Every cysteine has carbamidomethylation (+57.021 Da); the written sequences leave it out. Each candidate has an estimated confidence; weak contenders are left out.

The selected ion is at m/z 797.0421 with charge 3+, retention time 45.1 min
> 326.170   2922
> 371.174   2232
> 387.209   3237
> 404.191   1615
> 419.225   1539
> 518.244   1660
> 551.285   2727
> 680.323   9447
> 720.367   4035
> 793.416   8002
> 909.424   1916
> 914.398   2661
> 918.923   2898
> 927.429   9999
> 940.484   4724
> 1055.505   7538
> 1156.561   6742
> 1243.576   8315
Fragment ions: 551.29 [y(4)]; 680.32 [y(5)]; 793.42 [y(6)]; 940.48 [y(7)]; 1055.51 [y(8)]; 1156.56 [y(9)]; 1243.58 [y(10)]; 927.43 [y(16)^2+]; 419.23 [y(3)-NH3]; 918.92 [y(16)-NH3^2+]; 371.17 [b(4)-H2O]; 518.24 [b(5)-H2O]; 326.17 [int PLD]
Likeliest peptide: GLMSFPLDGNNSTDFIEDW[+3.9949]VK (prob. 40%)
Neutral mass: 2388.104 Da

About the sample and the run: The material is from Arabidopsis thaliana. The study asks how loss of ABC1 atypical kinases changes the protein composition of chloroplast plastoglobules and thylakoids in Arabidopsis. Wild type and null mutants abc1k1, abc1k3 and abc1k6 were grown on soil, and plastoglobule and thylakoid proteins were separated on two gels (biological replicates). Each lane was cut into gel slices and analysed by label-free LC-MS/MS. Conditions of this sample: strain: Col-0; time: 2.5 weeks growth; medium: soil, 16 hour photoperiod. Digestion protease: trypsin. The spectra were recorded on Q Exactive.